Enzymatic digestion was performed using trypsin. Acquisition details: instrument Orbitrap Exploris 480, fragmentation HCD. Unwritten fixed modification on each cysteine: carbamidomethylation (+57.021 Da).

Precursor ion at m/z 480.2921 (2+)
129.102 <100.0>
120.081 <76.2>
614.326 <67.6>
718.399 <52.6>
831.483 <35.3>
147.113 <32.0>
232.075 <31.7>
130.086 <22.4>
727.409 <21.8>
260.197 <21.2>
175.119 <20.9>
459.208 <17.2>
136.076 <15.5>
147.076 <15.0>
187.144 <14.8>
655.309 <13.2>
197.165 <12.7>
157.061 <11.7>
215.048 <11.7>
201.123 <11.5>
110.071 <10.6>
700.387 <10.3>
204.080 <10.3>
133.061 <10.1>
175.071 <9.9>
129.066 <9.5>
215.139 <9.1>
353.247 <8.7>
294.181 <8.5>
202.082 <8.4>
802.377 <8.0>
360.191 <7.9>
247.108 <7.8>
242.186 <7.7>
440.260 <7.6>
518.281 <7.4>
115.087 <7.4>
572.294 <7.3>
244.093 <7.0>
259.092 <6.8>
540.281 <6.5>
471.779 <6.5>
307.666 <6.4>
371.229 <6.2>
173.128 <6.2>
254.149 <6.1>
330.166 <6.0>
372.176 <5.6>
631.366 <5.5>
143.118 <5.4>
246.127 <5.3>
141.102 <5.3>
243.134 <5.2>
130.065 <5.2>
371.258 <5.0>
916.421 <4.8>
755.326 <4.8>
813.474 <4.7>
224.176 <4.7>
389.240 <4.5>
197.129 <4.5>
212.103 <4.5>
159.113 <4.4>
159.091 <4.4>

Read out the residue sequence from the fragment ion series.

The precursor m/z of 480.2921 at charge 2+ translates to a neutral mass of 958.570 Da.

y ions, from the C-terminus, starting at water plus a proton (19.018):
y1 147.113: +128.095 = K
y2 260.197: +113.084 = L/I
y3 389.240: +129.043 = E
y4 518.281: +129.041 = E
y5 631.366: +113.085 = L/I
y6 718.399: +87.033 = S
y7 831.483: +113.084 = L/I
Interval from the last y ion to the full peptide (MH+): 128.09 = K

b ions read from the N-terminal end; the starting point is a proton (1.007):
b2 242.186: +241.179 = a gap (could be K + L/I, in either order)
b? 700.387: +458.201 = residues not identified by this step
b? 813.474: +113.087 = L/I
Whole peptide (MH+, less water) minus the last b ion: 128.09 = K

Matched peptide: KLSLEEIK. Calculated mass: 958.570 Da. The ladders do not distinguish L from I.

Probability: 99%
Interpreted peaks: 147.113 y1, 260.197 y2, 389.240 y3, 518.281 y4, 631.366 y5, 718.399 y6, 831.483 y7, 242.186 b2, 700.387 b6, 813.474 b7, 129.102 y1-H2O, 130.086 y1-NH3, 371.229 y3-H2O, 224.176 b2-H2O, 471.779 parent-NH3^2+, 330.166 int(SLE), 372.176 int(LEE), 459.208 int(SLEE)